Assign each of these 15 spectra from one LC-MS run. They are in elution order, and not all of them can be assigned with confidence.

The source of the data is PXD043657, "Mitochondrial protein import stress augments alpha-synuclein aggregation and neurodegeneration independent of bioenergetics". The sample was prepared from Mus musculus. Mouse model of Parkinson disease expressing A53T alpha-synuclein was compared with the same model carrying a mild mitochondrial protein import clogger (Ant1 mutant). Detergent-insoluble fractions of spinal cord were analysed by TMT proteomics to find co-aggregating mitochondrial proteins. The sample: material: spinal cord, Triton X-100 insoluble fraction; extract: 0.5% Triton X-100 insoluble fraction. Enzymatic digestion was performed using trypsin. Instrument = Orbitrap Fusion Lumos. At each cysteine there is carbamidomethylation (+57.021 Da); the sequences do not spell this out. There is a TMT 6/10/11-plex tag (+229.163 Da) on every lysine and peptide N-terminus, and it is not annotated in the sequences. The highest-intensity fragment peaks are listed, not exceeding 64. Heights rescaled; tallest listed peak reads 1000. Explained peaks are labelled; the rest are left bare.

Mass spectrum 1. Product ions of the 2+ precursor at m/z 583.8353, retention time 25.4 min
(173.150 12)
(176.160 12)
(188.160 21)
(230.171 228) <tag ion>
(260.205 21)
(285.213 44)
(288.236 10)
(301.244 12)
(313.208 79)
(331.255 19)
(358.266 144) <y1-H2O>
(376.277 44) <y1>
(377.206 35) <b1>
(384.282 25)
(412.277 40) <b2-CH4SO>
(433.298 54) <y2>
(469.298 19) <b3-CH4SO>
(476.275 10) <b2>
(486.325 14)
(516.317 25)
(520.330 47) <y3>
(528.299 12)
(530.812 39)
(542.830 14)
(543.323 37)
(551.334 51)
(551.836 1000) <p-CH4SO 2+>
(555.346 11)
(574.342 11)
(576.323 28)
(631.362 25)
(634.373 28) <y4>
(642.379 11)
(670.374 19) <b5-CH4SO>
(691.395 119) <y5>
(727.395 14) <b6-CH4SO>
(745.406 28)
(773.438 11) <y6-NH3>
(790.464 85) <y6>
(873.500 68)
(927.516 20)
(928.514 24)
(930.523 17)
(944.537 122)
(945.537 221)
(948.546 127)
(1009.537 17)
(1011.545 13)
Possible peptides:
1. M[Oxidation]VGNSGK (prob. 90%)

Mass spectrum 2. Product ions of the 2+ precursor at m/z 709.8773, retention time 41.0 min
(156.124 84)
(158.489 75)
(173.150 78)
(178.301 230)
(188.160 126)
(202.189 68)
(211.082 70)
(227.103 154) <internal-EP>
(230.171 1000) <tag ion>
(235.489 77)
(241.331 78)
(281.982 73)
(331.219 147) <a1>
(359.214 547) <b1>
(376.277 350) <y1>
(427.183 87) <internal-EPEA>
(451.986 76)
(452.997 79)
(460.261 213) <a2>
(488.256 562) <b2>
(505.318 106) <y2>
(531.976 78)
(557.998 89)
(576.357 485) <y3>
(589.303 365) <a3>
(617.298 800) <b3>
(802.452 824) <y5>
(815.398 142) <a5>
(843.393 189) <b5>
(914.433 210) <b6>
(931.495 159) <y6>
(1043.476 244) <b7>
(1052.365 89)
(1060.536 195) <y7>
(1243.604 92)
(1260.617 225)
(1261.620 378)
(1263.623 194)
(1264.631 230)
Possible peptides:
1. EEEPEAEK (prob. 99%)

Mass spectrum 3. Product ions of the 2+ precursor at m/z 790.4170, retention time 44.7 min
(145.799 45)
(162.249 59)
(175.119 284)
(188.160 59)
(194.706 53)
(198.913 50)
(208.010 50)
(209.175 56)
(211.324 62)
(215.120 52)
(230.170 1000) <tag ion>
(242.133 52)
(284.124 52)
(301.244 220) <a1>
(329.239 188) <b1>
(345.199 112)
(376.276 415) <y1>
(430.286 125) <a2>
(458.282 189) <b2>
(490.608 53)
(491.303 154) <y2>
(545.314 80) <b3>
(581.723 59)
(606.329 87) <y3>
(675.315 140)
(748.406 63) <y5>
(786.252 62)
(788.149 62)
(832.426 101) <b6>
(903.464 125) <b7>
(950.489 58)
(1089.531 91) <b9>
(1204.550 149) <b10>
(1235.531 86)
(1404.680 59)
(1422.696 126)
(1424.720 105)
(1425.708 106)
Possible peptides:
1. VESGTEAADDK (prob. 99%)

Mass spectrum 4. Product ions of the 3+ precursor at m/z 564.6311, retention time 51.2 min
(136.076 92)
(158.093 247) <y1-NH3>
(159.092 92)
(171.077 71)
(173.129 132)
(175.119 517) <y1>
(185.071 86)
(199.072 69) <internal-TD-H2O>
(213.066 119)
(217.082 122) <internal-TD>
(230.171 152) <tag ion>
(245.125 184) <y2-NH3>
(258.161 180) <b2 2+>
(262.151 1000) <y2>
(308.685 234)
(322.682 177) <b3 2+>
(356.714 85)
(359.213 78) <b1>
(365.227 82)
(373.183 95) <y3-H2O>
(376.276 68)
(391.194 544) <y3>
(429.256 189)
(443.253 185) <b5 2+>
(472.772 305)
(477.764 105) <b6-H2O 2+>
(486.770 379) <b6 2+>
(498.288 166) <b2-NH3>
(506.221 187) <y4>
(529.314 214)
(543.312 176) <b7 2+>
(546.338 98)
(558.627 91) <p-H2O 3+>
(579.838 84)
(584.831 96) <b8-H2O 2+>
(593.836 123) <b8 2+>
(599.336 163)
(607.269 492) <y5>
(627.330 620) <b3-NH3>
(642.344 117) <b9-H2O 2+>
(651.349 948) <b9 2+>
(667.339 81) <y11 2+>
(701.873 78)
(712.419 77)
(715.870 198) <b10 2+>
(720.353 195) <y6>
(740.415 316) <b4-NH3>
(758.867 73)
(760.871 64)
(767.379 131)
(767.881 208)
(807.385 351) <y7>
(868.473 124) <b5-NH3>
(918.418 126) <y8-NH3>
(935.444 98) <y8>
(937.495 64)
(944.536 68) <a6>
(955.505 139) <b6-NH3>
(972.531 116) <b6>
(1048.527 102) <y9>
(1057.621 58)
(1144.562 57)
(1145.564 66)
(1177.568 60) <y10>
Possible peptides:
1. EREIQSITDESR (prob. 99%)

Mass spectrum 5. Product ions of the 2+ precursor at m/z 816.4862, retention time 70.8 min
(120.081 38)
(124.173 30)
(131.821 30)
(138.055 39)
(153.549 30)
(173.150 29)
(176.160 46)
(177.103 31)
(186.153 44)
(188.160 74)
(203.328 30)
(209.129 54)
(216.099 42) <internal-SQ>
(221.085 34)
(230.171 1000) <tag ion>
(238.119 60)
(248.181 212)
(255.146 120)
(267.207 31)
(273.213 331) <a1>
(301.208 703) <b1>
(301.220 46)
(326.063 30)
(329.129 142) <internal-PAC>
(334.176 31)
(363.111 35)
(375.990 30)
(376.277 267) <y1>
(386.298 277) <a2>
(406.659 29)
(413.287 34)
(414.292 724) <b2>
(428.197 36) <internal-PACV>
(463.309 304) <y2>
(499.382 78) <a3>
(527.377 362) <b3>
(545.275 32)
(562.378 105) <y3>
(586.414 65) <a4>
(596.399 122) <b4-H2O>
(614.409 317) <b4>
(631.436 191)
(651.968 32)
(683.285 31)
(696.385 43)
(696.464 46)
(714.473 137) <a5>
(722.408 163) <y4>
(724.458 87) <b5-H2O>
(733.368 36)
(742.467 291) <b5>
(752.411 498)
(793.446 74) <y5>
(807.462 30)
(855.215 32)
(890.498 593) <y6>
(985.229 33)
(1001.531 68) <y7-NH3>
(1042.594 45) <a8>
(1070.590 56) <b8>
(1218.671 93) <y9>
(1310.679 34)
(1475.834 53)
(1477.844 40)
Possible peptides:
1. AILSQPACVSK (prob. 99%)

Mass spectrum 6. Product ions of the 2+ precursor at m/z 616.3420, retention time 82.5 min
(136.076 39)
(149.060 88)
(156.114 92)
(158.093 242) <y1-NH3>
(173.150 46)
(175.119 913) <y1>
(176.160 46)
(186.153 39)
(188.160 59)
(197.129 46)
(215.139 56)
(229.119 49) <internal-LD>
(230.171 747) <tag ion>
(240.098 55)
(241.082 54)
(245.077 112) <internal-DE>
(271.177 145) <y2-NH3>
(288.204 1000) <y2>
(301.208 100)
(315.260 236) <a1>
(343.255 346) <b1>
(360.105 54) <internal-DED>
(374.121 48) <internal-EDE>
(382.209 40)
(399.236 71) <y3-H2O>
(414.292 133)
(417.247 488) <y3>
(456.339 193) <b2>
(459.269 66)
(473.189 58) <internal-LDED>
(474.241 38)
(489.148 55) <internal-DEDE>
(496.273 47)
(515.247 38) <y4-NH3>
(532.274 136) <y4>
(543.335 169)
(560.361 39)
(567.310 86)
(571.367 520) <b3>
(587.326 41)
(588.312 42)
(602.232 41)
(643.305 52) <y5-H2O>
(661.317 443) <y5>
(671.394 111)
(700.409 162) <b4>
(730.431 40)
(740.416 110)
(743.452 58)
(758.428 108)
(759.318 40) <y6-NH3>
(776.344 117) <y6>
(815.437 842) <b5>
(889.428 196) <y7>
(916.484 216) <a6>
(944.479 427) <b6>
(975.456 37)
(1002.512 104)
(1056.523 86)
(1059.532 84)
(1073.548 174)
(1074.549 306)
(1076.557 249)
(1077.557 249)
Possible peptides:
1. LLDEDEIR (prob. 99%)
Further peaks fit a co-eluting peptide: AIEQSIEQEEGLNR, 3+, precursor 615.66. Ions: 414.292 (b2), 459.269 (y4), 543.335 (b3), 588.312 (y5), 671.394 (b4), 758.428 (b5)

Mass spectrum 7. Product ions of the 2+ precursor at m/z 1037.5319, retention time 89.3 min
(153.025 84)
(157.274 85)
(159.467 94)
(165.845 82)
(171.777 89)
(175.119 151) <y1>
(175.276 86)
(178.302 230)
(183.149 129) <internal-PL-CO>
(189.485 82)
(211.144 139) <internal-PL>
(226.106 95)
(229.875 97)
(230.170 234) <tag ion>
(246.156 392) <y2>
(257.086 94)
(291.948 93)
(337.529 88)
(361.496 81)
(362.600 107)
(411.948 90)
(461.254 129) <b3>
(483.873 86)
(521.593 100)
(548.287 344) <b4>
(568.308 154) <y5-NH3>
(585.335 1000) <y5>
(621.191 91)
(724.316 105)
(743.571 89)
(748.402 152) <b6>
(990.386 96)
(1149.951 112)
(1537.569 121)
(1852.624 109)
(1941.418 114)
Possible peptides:
1. SSGSLSPGLETEDPLEAR (prob. 90%)

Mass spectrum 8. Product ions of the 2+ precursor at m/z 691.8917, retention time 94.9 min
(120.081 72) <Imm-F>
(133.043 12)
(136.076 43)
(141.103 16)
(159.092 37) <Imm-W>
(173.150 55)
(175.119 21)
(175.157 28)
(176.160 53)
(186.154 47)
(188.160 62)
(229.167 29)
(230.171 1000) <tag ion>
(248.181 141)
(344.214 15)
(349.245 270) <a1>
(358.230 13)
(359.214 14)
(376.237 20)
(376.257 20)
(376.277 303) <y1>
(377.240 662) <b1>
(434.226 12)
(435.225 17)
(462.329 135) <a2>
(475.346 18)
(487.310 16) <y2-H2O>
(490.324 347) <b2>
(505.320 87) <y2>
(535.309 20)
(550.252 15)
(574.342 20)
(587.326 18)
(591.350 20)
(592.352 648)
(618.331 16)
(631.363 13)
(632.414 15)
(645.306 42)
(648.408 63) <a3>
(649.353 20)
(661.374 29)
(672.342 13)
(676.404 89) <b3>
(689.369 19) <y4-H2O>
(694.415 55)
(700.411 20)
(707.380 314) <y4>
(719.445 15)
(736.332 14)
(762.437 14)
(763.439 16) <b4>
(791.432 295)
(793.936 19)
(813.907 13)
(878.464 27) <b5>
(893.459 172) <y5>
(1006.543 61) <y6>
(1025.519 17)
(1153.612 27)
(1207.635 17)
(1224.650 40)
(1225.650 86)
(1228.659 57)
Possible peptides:
1. FIWSDEK (prob. 65%)
2. IFWSDEK (prob. 10%)

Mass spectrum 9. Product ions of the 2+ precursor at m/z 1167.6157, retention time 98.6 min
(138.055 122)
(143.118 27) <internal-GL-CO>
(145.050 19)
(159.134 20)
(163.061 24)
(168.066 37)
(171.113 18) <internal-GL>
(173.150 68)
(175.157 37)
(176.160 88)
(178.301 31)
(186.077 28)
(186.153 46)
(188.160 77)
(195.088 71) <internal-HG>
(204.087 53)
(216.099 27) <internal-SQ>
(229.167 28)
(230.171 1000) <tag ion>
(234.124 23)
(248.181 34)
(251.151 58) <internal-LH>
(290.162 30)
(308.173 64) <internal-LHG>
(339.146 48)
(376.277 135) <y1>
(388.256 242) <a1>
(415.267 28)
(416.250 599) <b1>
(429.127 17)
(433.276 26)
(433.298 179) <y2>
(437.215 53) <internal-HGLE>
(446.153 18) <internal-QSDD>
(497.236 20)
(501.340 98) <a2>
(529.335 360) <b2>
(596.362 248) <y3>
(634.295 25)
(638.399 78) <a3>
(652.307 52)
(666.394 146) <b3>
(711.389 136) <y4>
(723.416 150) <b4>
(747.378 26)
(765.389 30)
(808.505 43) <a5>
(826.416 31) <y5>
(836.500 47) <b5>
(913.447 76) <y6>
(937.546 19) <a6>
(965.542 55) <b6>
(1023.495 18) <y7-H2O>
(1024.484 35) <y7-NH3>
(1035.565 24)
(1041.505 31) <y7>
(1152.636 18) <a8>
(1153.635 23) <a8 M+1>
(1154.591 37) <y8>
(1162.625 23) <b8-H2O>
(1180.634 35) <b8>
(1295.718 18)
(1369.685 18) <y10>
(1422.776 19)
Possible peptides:
1. WLHGLESQIQSDDYGK (prob. 99%)

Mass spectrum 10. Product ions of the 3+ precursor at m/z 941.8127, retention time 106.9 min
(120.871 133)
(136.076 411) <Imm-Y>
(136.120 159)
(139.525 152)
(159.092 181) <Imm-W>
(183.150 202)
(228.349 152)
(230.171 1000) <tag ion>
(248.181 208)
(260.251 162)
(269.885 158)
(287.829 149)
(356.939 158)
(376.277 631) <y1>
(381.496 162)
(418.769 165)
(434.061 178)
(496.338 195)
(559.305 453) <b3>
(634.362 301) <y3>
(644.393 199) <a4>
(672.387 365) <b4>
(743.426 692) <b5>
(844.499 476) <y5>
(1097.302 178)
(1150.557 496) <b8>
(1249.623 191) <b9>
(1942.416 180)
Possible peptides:
1. TNNIAYEDVVGGEDWSPIEEK (prob. 90%)

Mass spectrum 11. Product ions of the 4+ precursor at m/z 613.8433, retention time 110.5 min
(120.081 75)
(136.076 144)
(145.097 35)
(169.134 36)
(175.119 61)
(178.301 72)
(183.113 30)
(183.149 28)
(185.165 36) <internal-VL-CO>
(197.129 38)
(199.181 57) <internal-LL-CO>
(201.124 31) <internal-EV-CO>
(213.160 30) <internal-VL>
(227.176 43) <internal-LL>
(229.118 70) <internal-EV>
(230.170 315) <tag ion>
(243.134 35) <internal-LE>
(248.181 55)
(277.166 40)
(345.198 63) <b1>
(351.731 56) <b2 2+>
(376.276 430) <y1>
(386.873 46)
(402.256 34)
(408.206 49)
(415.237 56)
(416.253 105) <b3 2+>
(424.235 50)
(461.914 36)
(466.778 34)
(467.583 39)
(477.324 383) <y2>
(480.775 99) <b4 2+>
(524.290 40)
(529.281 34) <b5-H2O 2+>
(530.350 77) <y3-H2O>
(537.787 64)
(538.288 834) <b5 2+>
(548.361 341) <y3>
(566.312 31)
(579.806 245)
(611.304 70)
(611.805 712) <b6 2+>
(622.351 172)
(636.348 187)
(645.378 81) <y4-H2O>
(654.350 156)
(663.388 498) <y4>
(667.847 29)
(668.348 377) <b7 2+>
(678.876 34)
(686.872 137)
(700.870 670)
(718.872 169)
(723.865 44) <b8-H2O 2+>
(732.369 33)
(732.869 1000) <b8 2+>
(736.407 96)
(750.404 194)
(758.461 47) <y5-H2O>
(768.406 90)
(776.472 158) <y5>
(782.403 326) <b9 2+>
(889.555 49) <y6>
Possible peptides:
1. DKEEDM[Oxidation]LEVLLDATK (prob. 99%)

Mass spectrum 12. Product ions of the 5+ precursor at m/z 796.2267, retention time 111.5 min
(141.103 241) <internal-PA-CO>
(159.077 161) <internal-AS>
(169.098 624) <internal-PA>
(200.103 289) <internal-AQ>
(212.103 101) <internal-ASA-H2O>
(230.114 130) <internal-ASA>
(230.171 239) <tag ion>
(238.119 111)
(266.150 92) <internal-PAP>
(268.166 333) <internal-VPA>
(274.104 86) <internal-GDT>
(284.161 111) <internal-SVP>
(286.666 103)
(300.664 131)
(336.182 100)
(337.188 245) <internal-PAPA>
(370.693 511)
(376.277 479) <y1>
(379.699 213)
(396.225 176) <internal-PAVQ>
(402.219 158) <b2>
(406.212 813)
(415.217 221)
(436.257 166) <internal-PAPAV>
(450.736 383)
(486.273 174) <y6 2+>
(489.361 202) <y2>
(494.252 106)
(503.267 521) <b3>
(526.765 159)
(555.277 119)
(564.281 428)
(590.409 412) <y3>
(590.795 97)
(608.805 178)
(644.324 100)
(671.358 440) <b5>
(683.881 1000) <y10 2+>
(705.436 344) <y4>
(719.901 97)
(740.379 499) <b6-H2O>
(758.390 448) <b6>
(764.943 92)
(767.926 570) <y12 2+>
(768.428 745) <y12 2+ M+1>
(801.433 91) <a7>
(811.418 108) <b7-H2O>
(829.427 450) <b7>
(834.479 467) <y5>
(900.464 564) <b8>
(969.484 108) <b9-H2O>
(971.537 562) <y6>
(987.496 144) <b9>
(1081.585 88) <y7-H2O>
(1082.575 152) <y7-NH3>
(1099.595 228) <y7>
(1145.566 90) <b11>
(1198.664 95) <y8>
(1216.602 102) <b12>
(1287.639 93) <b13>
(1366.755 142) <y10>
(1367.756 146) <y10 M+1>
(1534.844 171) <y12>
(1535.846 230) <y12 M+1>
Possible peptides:
1. GDTPASAASTGAAQIISAAGDTLSVPAPAVQHEDTIK (prob. 99%)

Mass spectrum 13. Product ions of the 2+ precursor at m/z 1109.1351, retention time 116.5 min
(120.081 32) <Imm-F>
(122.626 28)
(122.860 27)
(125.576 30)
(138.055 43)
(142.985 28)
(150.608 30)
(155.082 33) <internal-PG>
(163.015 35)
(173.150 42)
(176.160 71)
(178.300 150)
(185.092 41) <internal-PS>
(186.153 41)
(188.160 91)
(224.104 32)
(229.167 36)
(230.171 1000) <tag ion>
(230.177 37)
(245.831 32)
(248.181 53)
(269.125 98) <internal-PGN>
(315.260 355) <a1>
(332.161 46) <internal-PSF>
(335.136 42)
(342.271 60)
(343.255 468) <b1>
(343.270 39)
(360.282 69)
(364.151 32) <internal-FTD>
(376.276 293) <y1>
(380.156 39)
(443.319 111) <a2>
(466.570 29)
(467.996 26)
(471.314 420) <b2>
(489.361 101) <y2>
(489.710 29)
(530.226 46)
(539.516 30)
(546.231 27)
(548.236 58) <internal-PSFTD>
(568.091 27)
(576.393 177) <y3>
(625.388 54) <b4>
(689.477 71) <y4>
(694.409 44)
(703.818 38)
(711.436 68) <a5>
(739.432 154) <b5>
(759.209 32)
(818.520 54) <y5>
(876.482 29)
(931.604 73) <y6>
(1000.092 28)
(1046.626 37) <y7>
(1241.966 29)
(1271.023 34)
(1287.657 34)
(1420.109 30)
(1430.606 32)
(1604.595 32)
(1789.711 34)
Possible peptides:
1. IQPGNPSFTDLELSLK (prob. 99%)

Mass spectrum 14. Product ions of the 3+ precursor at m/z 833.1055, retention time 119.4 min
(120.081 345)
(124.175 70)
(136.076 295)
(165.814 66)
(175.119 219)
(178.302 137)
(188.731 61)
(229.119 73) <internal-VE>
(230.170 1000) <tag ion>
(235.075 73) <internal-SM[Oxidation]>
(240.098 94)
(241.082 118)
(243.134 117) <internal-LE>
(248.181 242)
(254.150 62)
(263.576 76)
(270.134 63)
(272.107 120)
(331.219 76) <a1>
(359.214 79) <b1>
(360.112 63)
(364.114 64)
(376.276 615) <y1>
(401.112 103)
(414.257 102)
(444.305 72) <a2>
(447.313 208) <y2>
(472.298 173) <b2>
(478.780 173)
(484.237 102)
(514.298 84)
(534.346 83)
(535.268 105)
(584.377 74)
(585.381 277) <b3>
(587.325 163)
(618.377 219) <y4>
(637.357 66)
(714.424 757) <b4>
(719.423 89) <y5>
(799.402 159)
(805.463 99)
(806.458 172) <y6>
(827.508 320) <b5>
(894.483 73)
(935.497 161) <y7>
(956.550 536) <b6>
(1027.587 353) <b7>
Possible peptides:
1. ELLELEAMSM[Oxidation]AVESTGNAK (prob. 60%)
2. ELLELEAM[Oxidation]SMAVESTGNAK (prob. 40%)

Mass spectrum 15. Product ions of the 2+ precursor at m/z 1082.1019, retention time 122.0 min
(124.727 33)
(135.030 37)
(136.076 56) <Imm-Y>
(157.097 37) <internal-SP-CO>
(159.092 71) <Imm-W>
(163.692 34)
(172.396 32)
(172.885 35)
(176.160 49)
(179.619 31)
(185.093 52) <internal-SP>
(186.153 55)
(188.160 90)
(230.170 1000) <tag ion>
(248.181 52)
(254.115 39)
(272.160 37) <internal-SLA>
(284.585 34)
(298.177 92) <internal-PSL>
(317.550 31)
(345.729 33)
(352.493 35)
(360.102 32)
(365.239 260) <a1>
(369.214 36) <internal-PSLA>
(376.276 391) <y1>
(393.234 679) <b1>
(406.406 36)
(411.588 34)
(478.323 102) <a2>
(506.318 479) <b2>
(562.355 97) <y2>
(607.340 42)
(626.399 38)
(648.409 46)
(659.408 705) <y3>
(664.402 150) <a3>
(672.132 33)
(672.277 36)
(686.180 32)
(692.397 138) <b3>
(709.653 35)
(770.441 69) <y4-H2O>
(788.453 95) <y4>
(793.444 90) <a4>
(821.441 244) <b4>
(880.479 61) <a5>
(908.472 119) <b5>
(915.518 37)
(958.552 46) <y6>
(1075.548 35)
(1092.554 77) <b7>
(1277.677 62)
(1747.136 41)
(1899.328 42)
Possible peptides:
1. YLWESPSLAVEPWK (prob. 99%)